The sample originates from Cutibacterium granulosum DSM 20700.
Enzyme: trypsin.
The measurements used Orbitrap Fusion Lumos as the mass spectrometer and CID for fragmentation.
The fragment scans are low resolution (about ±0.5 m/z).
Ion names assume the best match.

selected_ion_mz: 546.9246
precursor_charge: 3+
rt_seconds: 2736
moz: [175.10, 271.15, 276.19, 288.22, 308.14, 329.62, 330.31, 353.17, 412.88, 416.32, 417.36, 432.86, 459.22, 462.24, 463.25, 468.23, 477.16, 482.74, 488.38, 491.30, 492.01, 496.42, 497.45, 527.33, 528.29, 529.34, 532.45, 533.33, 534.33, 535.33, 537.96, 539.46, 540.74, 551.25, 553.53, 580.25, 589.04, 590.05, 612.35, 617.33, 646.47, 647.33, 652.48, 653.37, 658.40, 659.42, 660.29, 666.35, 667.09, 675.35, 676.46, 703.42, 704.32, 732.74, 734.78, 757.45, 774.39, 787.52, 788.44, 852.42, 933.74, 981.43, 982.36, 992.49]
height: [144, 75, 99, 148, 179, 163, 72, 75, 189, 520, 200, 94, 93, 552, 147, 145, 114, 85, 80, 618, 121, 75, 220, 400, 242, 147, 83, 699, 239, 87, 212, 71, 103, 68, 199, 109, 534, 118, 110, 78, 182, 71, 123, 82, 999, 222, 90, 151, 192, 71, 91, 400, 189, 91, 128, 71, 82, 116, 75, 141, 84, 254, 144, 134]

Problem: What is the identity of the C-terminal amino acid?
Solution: Arginine, symbol R.

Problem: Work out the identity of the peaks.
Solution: [(175.10, "y1"), (288.22, "y2"), (416.32, "y3"), (658.40, "y5"), (787.52, "y6"), (308.14, "b2"), (551.25, "b4"), (276.19, "b4++"), (852.42, "b6"), (981.43, "b7"), (491.30, "b7++"), (612.35, "b9++"), (676.46, "b10++"), (271.15, "y2-NH3"), (527.33, "y4-H2O"), (533.33, "b4-H2O"), (666.35, "b5 or y10++"), (417.36, "y3 iso1"), (534.33, "b4-H2O iso1"), (659.42, "y5 iso1"), (788.44, "y6 iso1"), (982.36, "b7 iso1")]

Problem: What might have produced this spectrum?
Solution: FC(+57.02)KDDWEIEQLR 99%

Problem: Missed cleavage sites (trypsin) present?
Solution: It contains 1, located after K3.